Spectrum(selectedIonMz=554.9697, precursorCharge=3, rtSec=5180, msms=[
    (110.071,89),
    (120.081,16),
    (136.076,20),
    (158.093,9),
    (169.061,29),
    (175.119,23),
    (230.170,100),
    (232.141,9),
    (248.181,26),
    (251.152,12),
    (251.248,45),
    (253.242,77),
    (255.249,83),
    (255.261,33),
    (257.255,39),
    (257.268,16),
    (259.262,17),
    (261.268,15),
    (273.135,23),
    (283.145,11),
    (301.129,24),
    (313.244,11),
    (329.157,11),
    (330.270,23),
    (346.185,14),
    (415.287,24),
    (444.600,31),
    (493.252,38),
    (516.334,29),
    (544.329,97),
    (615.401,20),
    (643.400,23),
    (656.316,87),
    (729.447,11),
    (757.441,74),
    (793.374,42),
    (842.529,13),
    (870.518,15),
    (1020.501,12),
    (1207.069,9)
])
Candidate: [Acetyl]-SGK[TMT6plex]VNLHYFNGR [almost certain]
PTMs: acetylation on the N-terminus and a TMT 6/10/11-plex tag on K3; Calculated monoisotopic mass: 1661.8841 Da; Backbone bonds with an ion: 9 of 11; From protein: Glutathione S-transferase (A0A3Q2GP25); Observed mass: 1661.887 Da; Residues the ladder does not order: S1-K3
Ions assigned: 110.071 = imm H, 120.081 = imm F, 136.076 = imm Y, 158.093 = y1-NH3, 169.061 = b2-H2O, 175.119 = y1, 230.170 = whole tag, 232.141 = y2, 251.152 = int(LH), 273.135 = int(HY-CO), 301.129 = int(HY), 329.157 = y3-NH3, 346.185 = y3, 415.287 = int(GK[TMT6plex]), 493.252 = y4, 516.334 = a3, 544.329 = b3, 615.401 = a4, 643.400 = b4, 656.316 = y5, 729.447 = a5, 757.441 = b5, 793.374 = y6, 842.529 = a6, 870.518 = b6, 1020.501 = y8

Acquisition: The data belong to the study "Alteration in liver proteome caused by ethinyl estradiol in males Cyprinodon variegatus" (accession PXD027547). Species of origin: Cyprinodon variegatus. Conditions of this sample: run type: fraction series; material: liver; sex: male; TMT mix: 5 ethinyl estradiol 100 ng/L pools and 5 solvent control (DMSO) pools; time: 7 days exposure. Enzyme: trypsin. The instrument was LTQ Orbitrap Elite.